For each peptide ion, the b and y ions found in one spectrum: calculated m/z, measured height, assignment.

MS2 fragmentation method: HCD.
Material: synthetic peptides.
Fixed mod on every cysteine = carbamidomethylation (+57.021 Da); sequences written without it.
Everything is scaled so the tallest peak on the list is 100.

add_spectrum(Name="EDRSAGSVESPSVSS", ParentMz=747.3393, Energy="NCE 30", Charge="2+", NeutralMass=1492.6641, peaks={1018.444: (100, "b10"), 931.412: (75, "b9"), 476.235: (56, "y5"), 193.082: (35, "y2"), 802.369: (33, "b8"), 1202.528: (22, "b12"), 509.725: (21, "b10++"), 1301.597: (17, "b13"), 563.267: (15, "y6"), 466.209: (14, "b9++"), 703.301: (14, "b7"), 601.768: (13, "b12++"), 558.252: (8, "b11++"), 559.247: (8, "b5"), 292.150: (7, "y3"), 694.818: (7, "b14++"), 616.269: (6, "b6"), 651.302: (6, "b13++"), 106.050: (4, "y1"), 401.178: (4, "b3"), 488.210: (4, "b4"), 401.688: (3, "b8++"), 379.182: (2, "y4"), 692.310: (2, "y7")})

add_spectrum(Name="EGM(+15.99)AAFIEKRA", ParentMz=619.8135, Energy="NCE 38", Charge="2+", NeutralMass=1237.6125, peaks={763.446: (100, "y6"), 834.483: (73, "y7"), 905.520: (54, "y8"), 374.251: (47, "y3"), 616.378: (43, "y5"), 503.294: (33, "y4"), 334.107: (26, "b3"), 187.071: (14, "b2"), 246.156: (11, "y2"), 382.227: (9, "y6++"), 417.745: (9, "y7++"), 453.264: (7, "y8++"), 405.144: (4, "b4")})

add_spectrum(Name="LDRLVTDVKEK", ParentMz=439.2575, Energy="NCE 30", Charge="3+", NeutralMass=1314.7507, peaks={252.163: (100, "y4++"), 601.841: (95, "y10++"), 813.446: (87, "b7"), 404.250: (72, "y3"), 498.303: (70, "b4"), 719.393: (70, "y6"), 597.372: (68, "b5"), 618.346: (58, "y5"), 503.319: (57, "y4"), 385.219: (40, "b3"), 276.155: (37, "y2"), 360.200: (36, "y6++"), 585.330: (26, "b10++"), 147.113: (20, "y1"), 544.327: (16, "y9++"), 407.227: (11, "b7++"), 912.515: (9, "b8"), 249.655: (8, "b4++"), 309.676: (7, "y5++"), 349.713: (7, "b6++"), 229.118: (6, "b2"), 698.420: (5, "b6"), 202.629: (3, "y3++"), 299.190: (3, "b5++"), 193.113: (2, "b3++")})

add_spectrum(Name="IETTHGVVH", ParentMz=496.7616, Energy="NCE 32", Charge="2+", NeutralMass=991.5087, peaks={156.077: (100, "y1"), 750.389: (66, "y7"), 243.134: (53, "b2"), 375.698: (39, "y7++"), 411.235: (35, "y4"), 548.294: (33, "y5"), 879.432: (33, "y8"), 274.651: (29, "y5++"), 440.220: (28, "y8++"), 255.145: (22, "y2"), 649.342: (22, "y6"), 738.378: (21, "b7"), 837.446: (17, "b8"), 325.174: (15, "y6++"), 639.310: (8, "b6"), 344.182: (6, "b3"), 354.214: (4, "y3")})

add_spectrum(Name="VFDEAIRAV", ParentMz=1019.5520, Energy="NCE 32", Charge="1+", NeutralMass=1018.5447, peaks={658.388: (100, "y6"), 920.484: (67, "y8"), 529.346: (33, "y5"), 831.436: (32, "b7"), 562.251: (28, "b5"), 362.171: (11, "b3"), 902.473: (10, "b8"), 491.214: (9, "b4"), 345.224: (8, "y3"), 773.415: (8, "y7"), 247.144: (5, "b2"), 675.335: (5, "b6")})

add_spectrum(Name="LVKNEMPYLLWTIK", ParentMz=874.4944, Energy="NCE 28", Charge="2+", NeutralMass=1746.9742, peaks={768.418: (100, "y12++"), 1033.608: (76, "y8"), 1407.734: (34, "y11"), 1164.649: (30, "y9"), 715.381: (26, "b6"), 1293.691: (18, "y10"), 361.245: (14, "y3"), 547.324: (14, "y4"), 147.113: (12, "y1"), 455.298: (12, "b4"), 584.340: (12, "b5"), 1535.829: (10, "y12"), 213.160: (8, "b2"), 260.197: (8, "y2"), 660.408: (8, "y5"), 817.952: (8, "y13++"), 341.255: (6, "b3"), 1088.581: (6, "b9"), 1201.665: (6, "b10")})

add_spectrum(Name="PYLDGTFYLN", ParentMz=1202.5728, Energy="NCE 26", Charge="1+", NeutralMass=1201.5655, peaks={489.234: (100, "b4"), 957.435: (66, "b8"), 794.372: (50, "b7"), 1070.519: (48, "b9"), 374.207: (37, "b3"), 647.304: (36, "b6"), 261.123: (32, "b2"), 546.256: (13, "b5"), 409.208: (9, "y3"), 942.457: (9, "y8"), 246.145: (5, "y2"), 829.373: (5, "y7")})

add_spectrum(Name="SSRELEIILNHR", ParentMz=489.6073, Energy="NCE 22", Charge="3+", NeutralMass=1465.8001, peaks={539.305: (100, "y4"), 815.426: (68, "b7"), 702.342: (56, "b6"), 426.221: (52, "y3"), 652.389: (40, "y5"), 326.698: (34, "y5++"), 408.217: (24, "b7++"), 383.240: (22, "y6++"), 928.510: (20, "b8"), 464.759: (19, "b8++"), 270.156: (18, "y4++"), 351.674: (13, "b6++"), 312.178: (9, "y2"), 765.473: (8, "y6"), 573.299: (6, "b5"), 175.119: (5, "y1"), 521.301: (5, "b9++"), 213.614: (4, "y3++"), 646.852: (3, "b11++"), 447.761: (2, "y7++"), 1041.594: (2, "b9"), 156.593: (1, "y2++"), 287.153: (1, "b5++"), 460.215: (1, "b4"), 504.303: (1, "y8++"), 578.322: (1, "b10++"), 894.516: (1, "y7")})

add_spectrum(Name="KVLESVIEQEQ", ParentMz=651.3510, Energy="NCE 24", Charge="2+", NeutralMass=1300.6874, peaks={147.076: (100, "y1"), 769.482: (74, "b7"), 1155.626: (53, "b10"), 656.398: (46, "b6"), 1026.583: (45, "b9"), 898.524: (41, "b8"), 276.119: (39, "y2"), 404.178: (26, "y3"), 533.220: (26, "y4"), 646.304: (23, "y5"), 470.297: (19, "b4"), 578.316: (18, "b10++"), 341.255: (13, "b3"), 557.329: (9, "b5"), 513.795: (8, "b9++"), 449.766: (7, "b8++"), 832.405: (7, "y7"), 228.171: (6, "b2"), 745.373: (4, "y6"), 961.447: (4, "y8"), 1074.531: (3, "y9"), 385.245: (2, "b7++")})

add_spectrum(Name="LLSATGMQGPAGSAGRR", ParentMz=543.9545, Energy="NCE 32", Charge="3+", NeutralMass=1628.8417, peaks={702.344: (100, "y15++"), 623.309: (17, "y13++"), 758.886: (12, "y16++"), 572.786: (11, "y12++"), 658.828: (11, "y14++"), 227.175: (9, "b2"), 478.755: (4, "y10++"), 175.119: (3, "y1"), 414.725: (3, "y9++"), 314.207: (2, "b3"), 828.443: (1, "y9")})